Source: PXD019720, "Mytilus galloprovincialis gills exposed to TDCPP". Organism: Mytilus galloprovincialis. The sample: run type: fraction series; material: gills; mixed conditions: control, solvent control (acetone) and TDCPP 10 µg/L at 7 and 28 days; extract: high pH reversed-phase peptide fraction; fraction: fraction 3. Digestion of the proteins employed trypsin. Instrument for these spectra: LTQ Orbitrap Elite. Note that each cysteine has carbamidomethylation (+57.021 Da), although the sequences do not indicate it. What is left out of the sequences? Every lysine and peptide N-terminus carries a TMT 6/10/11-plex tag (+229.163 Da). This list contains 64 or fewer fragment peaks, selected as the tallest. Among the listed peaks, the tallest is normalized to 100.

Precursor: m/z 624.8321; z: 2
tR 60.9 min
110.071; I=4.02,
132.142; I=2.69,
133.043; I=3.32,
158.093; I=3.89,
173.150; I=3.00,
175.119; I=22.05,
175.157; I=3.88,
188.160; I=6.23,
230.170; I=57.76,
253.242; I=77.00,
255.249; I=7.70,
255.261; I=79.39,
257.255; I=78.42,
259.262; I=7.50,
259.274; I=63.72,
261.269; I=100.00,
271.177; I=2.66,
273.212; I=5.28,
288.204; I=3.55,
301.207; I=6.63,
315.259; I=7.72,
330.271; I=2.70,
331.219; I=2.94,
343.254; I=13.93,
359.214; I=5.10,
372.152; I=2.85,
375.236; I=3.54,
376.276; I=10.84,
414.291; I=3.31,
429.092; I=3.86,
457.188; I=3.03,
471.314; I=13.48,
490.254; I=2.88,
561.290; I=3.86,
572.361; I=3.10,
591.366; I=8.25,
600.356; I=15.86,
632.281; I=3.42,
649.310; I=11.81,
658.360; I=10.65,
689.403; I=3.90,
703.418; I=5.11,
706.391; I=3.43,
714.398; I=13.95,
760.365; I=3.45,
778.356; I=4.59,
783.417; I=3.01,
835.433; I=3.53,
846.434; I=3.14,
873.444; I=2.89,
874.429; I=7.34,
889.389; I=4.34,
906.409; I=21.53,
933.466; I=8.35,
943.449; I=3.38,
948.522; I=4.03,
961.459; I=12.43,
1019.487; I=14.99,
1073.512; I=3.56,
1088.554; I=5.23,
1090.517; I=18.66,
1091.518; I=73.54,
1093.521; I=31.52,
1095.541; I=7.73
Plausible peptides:
  LQENCSIR	very strong, 99%
Modifications: only the fixed ones | Chemical formula: C48[13C]4H90N15[15N]O17S | Calculated monoisotopic mass: 1247.6495 Da | Backbone bonds with an ion: 7 of 7 | Measured neutral mass: 1247.650 Da
Identified fragments: 133.043 = imm(C(cam)); 158.093 = y1-NH3; 175.119 = y1; 230.170 = cleaved tag; 271.177 = y2-NH3; 288.204 = y2; 315.259 = a1; 343.254 = b1; 375.236 = y3; 471.314 = b2; 572.361 = a3; 600.356 = b3; 632.281 = y5-NH3; 649.310 = y5; 714.398 = b4; 778.356 = y6; 846.434 = a5; 874.429 = b5; 889.389 = y7-NH3; 906.409 = y7; 933.466 = a6; 943.449 = b6-H2O; 961.459 = b6